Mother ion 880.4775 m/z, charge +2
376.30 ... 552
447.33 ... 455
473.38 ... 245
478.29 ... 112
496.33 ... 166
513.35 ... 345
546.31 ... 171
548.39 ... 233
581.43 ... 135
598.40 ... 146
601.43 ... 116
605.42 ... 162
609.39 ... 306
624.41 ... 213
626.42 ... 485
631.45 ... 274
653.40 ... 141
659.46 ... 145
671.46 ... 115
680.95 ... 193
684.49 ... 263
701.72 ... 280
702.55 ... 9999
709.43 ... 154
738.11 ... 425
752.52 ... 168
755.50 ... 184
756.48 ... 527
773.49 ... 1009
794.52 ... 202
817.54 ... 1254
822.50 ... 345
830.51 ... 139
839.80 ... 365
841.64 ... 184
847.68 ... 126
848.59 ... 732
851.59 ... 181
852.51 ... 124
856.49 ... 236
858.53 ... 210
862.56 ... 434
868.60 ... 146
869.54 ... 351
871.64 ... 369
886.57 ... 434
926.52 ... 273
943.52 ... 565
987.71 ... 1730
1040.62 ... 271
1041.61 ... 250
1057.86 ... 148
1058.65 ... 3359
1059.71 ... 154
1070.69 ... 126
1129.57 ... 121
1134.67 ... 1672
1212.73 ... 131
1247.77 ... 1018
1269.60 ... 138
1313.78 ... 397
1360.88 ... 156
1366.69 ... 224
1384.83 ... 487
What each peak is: 376.30 y1, 447.33 y2, 548.39 y3, 605.42 y4, 702.55 y5, 817.54 y6, 987.71 y8, 1134.67 y9, 1247.77 y10, 624.41 y10++, 738.11 y12++, 794.52 y13++, 513.35 b5, 626.42 b6, 773.49 b7, 886.57 b8, 943.52 b9, 1058.65 b10, 1313.78 b13, 1384.83 b14, 684.49 y5-H2O, 856.49 y7-H2O, 609.39 b6-NH3, 756.48 b7-NH3, 869.54 b8-NH3, 926.52 b9-NH3, 1040.62 b10-H2O, 1366.69 b14-H2O, 858.53 a8, 871.64 precursor-H2O++, 1059.71 b10 isotope
Interpretation: GDINLLM(+15.99)LGDPGTAK(+229.16), high
Modified residues: oxidation on M7 and a TMT 6/10/11-plex tag on K15
Molecular formula: C73[13C]4H131N18[15N]O25S
Theoretical neutral mass: 1758.9389 Da
Error: +0.9 ppm
Matched intensity: 81%
Protein's organism: Homo sapiens
Precursor neutral mass: 1758.940 Da
Residues the ladder does not order: G1-D2, N4-L5

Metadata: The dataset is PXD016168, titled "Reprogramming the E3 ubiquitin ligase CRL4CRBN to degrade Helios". Material from Homo sapiens was analysed. Conditions of this sample: run type: fraction series; strain: Jurkat; material: cells; health: T-cell acute lymphoblastic leukemia cell line; time: 4 hours; tmt channels: vehicle (DMSO) x3, ALV1 1 µM, ALV2 1 µM; fraction: 20. Digestion protease: trypsin. The measurements used Orbitrap Fusion Lumos as the mass spectrometer and CID for fragmentation. Fragments were measured at unit resolution, so match them within 0.5 m/z.